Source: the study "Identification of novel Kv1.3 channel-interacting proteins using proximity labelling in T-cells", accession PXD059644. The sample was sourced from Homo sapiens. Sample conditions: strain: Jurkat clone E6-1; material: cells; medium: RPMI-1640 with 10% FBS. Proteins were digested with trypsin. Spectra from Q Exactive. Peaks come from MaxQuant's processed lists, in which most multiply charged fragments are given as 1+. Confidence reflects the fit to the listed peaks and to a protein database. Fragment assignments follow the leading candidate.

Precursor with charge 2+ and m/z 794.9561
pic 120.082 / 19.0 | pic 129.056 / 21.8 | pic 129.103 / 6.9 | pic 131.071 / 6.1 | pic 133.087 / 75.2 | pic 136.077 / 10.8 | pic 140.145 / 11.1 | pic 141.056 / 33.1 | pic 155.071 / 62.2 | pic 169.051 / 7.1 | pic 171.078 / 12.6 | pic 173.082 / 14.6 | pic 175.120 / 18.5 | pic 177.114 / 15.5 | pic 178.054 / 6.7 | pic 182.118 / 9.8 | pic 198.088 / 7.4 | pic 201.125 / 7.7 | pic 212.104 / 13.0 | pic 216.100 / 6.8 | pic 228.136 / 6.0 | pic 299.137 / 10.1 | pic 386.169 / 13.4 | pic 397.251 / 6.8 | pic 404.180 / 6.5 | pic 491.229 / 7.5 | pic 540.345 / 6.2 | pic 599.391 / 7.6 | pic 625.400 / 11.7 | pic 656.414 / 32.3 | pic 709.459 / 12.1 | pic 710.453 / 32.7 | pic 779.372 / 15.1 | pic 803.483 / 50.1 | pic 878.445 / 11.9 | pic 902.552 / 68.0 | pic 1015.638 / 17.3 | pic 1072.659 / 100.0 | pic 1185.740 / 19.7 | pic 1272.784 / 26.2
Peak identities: 120.082 [imm F], 171.078 [b(2)-H2O], 175.120 [y(1)], 198.088 [int. QS-H2O], 201.125 [int. SL], 216.100 [int. QS], 299.137 [b(3)-H2O], 386.169 [b(4)-H2O], 404.180 [b(4)], 599.391 [y(5)], 656.414 [y(6)], 803.483 [y(7)], 902.552 [y(8)], 1015.638 [y(9)], 1072.659 [y(10)], 1185.740 [y(11)], 1272.784 [y(12)]
Ranked matches:
- STQSLGIVFGPTLLR	99%
PTMs: none; Molecular formula: C72H121N19O21; Theoretical neutral mass: 1587.8984 Da; Precursor mass error: -0.5 ppm; Intensity explained: 51%; Backbone bonds with an ion: 9 of 14; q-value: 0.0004; Source protein: Rho GTPase-activating protein 15 (ARHGAP15, Q53QZ3); Residues: 426-440; Organism: Homo sapiens; Precursor neutral mass: 1587.898 Da; Peptide ends: one end was not made by the enzyme